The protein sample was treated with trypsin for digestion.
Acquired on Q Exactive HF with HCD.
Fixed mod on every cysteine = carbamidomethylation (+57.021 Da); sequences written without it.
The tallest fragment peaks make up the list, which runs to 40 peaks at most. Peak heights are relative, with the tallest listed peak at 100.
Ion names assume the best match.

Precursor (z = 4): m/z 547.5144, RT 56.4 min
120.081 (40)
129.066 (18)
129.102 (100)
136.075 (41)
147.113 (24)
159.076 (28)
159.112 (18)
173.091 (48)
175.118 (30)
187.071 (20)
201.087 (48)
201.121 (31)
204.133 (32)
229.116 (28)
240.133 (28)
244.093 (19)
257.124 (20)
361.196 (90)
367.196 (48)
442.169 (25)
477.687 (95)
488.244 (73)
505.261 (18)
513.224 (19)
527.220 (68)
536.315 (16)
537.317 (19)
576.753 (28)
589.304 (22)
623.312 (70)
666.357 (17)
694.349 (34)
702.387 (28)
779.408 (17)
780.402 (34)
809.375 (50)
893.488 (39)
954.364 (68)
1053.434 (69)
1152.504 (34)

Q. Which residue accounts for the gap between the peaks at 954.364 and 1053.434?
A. The difference is 99.070, which corresponds to valine (V), residue mass 99.068.

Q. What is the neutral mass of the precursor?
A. 2186.028 Da, the result of (m/z minus 1.00728) times 4.

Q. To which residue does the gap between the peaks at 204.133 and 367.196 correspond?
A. Difference 163.063, in line with tyrosine (Y) (residue mass 163.063).

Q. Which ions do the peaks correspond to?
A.
147.113  y1
204.133  y2
367.196  y3
623.312  y6
694.349  y7
809.375  y8
442.169  b8^2
954.364  b9
477.687  b9^2
1053.434  b10
527.220  b10^2
1152.504  b11
576.753  b11^2
129.102  y1-H2O
129.066  internal GA
159.076  internal EG-CO
187.071  internal EG
201.121  internal LD-CO
229.116  internal LD
244.093  internal DAG
257.124  internal GAQ
136.075  immonium Y

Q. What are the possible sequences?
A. {"DGSHHYEGAVVILDAGAQYGK": "99%"}